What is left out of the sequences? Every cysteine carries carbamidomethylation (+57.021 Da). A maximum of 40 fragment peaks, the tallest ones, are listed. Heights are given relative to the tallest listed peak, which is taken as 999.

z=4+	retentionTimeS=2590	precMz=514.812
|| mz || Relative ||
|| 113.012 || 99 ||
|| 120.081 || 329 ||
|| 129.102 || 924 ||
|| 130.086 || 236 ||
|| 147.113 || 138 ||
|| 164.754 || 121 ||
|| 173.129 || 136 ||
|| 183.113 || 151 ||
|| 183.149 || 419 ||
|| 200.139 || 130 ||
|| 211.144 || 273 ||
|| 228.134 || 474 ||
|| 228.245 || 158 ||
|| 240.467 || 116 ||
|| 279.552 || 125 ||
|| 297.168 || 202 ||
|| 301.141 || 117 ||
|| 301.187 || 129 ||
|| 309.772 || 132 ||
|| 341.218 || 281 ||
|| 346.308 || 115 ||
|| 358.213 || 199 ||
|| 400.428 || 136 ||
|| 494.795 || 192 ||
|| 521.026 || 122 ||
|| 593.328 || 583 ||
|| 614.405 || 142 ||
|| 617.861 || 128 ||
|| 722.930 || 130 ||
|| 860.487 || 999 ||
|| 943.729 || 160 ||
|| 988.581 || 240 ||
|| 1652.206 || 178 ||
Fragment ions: 147.113 -> y1, 593.328 -> y5, 297.168 -> y5²⁺, 860.487 -> y8, 988.581 -> y9, 494.795 -> y9²⁺, 617.861 -> y11²⁺, 722.930 -> y13²⁺, 228.134 -> b2, 341.218 -> b3, 129.102 -> y1-H2O, 130.086 -> y1-NH3, 200.139 -> a2, 183.149 -> internal PL-CO, 211.144 -> internal PL, 358.213 -> internal PLF, 120.081 -> immonium F
Candidate: LNLVATPLFVKPGIPYSVK - 90%
Backbone bonds with an ion: 8 of 18
Observed mass: 2055.219 Da
Order not shown by the fragments: L1-N2, V4-T6, P7-L8, F9-V10, P12-I14, P15-V18

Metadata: The protease here was trypsin. Instrument of acquisition: Q Exactive.